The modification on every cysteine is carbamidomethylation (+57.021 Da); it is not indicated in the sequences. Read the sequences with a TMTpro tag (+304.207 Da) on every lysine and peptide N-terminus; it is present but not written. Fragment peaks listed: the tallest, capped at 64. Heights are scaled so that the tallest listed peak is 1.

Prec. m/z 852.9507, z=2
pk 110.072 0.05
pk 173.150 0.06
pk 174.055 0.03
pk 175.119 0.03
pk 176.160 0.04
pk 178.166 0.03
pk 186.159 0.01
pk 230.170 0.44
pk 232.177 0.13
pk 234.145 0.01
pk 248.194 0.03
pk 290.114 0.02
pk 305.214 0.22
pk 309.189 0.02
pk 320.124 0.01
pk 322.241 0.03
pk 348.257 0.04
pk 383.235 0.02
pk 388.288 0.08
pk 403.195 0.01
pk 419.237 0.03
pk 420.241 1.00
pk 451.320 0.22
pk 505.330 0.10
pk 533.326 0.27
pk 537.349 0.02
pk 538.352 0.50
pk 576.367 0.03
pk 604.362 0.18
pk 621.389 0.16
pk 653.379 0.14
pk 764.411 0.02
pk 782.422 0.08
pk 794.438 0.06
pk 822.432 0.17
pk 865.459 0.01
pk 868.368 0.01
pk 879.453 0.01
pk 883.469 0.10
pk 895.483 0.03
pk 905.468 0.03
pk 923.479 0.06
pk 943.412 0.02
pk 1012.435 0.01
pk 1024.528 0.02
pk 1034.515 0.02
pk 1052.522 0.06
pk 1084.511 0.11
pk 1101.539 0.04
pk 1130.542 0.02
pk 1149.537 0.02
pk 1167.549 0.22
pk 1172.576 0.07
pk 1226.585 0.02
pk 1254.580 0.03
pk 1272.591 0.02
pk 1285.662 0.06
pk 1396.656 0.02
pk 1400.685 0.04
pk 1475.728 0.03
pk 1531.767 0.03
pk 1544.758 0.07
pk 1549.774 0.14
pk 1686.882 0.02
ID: DIAW[+31.9898]TEDSK - probable
PTMs: dioxidation on W4 | Molecular formula: C62[13C]14H119N13[15N]4O26 | Theoretical neutral mass: 1703.8863 Da | Precursor error: +0.3 ppm | Protein match: WD repeat-containing protein 1 (WDR1, O75083) | Protein's organism: Homo sapiens | Neutral mass: 1703.887 Da | Order taken from the database: none
Fragment ions:
m/z 420.241: b1
m/z 538.352: y2
m/z 533.326: b2
m/z 451.320: y1
m/z 305.214: intact tag
m/z 1167.549: b7
m/z 604.362: b3
m/z 822.432: b4
m/z 653.379: y3
m/z 1084.511: y6-NH3
m/z 505.330: a2
m/z 883.469: y5
m/z 782.422: y4
m/z 1172.576: y7
m/z 923.479: b5
m/z 1052.522: b6
m/z 1285.662: y8
m/z 794.438: a4
m/z 1101.539: y6
m/z 1254.580: b8
m/z 895.483: a5
m/z 576.367: a3
m/z 905.468: b5-H2O
m/z 1024.528: a6
m/z 290.114: internal AW[+31.9898]
m/z 1149.537: b7-H2O
m/z 1034.515: b6-H2O
m/z 764.411: y4-H2O
m/z 1226.585: a8
m/z 403.195: internal IAW[+31.9898]
m/z 320.124: internal W[+31.9898]T
m/z 865.459: y5-H2O

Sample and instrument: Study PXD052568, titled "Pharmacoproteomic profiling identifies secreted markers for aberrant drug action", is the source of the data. Biological source: Homo sapiens. enzyme=trypsin.